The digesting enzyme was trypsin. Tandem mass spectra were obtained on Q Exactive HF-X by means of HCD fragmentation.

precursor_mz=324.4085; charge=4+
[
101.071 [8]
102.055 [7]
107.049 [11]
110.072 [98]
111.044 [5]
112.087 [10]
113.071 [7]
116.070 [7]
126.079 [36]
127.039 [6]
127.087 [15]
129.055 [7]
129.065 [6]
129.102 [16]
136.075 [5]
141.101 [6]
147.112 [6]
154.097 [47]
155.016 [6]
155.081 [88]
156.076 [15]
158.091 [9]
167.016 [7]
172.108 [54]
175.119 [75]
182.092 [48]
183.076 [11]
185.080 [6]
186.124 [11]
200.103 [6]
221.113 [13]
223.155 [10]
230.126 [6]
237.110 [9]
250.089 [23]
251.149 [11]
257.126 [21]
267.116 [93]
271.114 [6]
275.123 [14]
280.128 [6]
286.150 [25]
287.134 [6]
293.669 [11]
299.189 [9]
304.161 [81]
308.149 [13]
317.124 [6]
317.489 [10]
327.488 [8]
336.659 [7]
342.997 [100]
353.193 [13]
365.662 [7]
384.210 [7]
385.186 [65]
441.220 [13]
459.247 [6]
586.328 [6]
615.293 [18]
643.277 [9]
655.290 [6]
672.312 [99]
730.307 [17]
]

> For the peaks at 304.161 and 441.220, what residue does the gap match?
The observed gap, 137.059, agrees with the residue mass of histidine (H), 137.059.

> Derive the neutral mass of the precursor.
The calculation (m/z − 1.00728) × 4 returns 1293.605 Da.

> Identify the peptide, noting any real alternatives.
TNVHLSSDHER (confidence 0.99)

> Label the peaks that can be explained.
102.055 [imm. E] | 110.072 [imm. H] | 112.087 [imm. R-NH3] | 158.091 [y1-NH3] | 175.119 [y1] | 221.113 [y3 2+] | 286.150 [y2-H2O] | 287.134 [y2-NH3] | 304.161 [y2] | 327.488 [y8 3+] | 365.662 [y6 2+] | 441.220 [y3] | 643.277 [y5] | 730.307 [y6]